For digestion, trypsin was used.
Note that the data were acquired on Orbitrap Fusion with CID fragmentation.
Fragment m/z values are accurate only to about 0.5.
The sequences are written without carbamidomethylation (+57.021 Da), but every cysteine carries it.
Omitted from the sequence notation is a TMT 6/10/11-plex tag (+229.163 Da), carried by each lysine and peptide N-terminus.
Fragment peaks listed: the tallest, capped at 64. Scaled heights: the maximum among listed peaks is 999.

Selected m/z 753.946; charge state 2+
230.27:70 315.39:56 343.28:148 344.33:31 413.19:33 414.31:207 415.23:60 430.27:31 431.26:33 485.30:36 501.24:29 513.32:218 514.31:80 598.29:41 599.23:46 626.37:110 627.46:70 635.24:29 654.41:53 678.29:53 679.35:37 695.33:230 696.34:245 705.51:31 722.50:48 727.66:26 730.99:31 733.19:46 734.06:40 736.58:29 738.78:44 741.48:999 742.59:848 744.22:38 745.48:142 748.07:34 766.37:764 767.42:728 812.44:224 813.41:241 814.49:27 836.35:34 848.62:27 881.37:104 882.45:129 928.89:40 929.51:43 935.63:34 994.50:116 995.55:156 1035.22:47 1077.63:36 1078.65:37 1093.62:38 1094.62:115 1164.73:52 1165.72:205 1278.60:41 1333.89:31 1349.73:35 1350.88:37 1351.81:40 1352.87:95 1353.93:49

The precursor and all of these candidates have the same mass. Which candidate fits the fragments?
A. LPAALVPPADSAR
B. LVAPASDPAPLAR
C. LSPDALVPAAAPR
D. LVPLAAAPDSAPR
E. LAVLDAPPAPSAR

It is E, LAVLDAPPAPSAR.

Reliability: confident, 99%
Assigned peaks:
* 741.48 = b5
* 766.37 = y8
* 695.33 = y7
* 812.44 = b6
* 513.32 = b3
* 414.31 = b2
* 343.28 = b1
* 994.50 = y10
* 626.37 = b4
* 881.37 = y9
* 514.31 = b3 M+1
* 415.23 = b2 M+1
* 678.29 = y7-NH3
* 1164.73 = y12
* 598.29 = y6
* 1093.62 = y11
* 485.30 = a3
* 1077.63 = b9
* 413.19 = y4-NH3
* 430.27 = y4
* 501.24 = y5